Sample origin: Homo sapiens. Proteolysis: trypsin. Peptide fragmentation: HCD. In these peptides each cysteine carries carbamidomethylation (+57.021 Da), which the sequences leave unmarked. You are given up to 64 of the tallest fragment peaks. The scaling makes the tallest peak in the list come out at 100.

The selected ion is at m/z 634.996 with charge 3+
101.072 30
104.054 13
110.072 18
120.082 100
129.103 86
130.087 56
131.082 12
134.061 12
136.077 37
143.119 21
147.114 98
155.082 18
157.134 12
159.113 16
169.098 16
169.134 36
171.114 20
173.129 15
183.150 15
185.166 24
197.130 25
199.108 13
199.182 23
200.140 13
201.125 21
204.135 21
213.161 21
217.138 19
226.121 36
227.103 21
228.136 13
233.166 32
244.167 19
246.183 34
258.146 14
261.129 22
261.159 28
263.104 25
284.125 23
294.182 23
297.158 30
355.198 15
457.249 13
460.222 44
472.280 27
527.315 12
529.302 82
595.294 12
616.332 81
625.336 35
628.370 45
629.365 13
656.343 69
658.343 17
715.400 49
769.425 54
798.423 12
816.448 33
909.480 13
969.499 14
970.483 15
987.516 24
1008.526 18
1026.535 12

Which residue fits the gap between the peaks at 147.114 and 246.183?
With a residue mass of 99.068, valine (V) matches the gap of 99.069.

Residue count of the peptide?
18 residues.

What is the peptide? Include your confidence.
YPQAPVIM[Oxidation]GNTSVGPEVK (0.99)

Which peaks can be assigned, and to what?
101.07 imm. Q; 104.05 imm. M; 129.10 y1-H2O; 130.09 y1-NH3; 136.08 imm. Y; 147.11 y1; 246.18 y2; 284.13 GPE internal; 297.16 PQA internal; 457.25 PVIM[Oxidation] internal; 460.22 b4; 472.28 y4; 529.30 y5; 628.37 y6; 656.34 b6; 715.40 y7; 769.43 b7; 816.45 y8; 969.50 y10-H2O; 970.48 y10-NH3; 987.52 y10

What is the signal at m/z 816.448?
Peak at m/z 816.448, assigned y8: the last 8 residues (TSVGPEVK), charge 1+.

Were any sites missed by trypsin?
None present.

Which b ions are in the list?
b4, b6 and b7.

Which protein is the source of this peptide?
Aldehyde oxidase (AOX1, Q06278), residues 259 to 276.